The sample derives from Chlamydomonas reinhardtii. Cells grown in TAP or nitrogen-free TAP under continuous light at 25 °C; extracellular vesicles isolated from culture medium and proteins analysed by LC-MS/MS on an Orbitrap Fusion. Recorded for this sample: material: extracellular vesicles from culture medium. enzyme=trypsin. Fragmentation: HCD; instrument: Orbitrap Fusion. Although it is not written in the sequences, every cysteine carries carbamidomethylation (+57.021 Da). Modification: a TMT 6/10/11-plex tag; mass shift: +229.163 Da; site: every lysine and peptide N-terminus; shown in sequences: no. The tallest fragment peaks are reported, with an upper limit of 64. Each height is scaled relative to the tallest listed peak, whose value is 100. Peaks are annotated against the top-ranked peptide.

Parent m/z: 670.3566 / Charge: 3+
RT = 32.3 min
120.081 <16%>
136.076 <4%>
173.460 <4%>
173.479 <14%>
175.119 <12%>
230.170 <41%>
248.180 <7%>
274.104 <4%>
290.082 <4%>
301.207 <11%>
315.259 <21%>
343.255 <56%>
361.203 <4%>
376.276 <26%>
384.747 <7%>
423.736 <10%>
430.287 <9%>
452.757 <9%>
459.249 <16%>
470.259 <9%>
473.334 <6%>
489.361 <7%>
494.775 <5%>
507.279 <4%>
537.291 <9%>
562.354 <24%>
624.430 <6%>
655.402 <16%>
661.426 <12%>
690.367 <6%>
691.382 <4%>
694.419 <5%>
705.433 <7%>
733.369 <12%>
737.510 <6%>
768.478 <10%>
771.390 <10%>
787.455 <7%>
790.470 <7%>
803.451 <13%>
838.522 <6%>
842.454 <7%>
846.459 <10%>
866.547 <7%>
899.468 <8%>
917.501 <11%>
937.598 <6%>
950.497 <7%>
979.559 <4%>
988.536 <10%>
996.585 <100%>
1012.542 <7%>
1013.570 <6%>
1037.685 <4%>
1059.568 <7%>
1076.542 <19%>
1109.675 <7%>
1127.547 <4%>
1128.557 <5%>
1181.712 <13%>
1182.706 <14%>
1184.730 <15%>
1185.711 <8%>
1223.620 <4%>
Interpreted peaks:
376.276: y1
562.354: y2
661.426: y3
790.470: y4
950.497: y5
507.279: b2
733.369: b4
846.459: b5
917.501: b6
988.536: b7
1059.568: b8
230.170: intact tag
Suggested sequence: W[+3.9949]SPELAAACEVWK, fairly high, 90%
Theoretical neutral mass: 2008.0494 Da; Precursor mass error: -0.7 ppm; Explained intensity: 23%; Protein match: Ribulose bisphosphate carboxylase large chain (rbcL, P00877); Taxon: Chlamydomonas reinhardtii; Precursor neutral mass: 2008.048 Da